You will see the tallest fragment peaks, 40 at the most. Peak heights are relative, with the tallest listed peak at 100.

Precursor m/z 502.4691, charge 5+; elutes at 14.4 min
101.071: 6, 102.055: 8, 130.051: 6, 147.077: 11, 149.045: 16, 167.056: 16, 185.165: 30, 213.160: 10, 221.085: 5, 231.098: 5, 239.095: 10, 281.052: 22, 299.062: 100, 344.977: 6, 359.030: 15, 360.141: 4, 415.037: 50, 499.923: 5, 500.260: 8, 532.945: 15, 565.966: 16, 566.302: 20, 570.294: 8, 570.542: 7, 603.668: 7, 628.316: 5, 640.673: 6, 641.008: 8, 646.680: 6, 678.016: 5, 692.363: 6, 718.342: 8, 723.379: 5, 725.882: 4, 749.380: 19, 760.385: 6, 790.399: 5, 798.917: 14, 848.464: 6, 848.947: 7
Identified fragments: 147.077 is y1; 500.260 is y8 2+; 628.316 is y10 2+; 692.363 is y11 2+; 749.380 is y12 2+; 499.923 is y12 3+; 798.917 is y13 2+; 532.945 is y13 3+; 848.464 is y14 2+; 565.966 is y14 3+; 603.668 is y15 3+; 646.680 is y16 3+; 723.379 is y18 3+; 213.160 is b2; 130.051 is y1-NH3; 790.399 is y13-NH3 2+; 185.165 is a2; 360.141 is internal TEE; 101.071 is Q immonium; 102.055 is E immonium; 566.302 is y14 3+ isotope
Candidate: VLQTEELVVNKQQRETKNSHQ
Estimated confidence: 0.99
Close rivals: none found
Mods: none
Molecular formula: C105H178N34O37
Theoretical neutral mass: 2507.3092 Da
Precursor mass error: -0.0 ppm
Species: Homo sapiens
Measured neutral mass: 2507.309 Da

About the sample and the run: Organism of origin: Homo sapiens. Conditions of this sample: material: sperm; extract: acid-extracted protamines, gel bands of protamine 1 and 2. Proteolysis was carried out with chymotrypsin. MS/MS acquired on Orbitrap Fusion Lumos.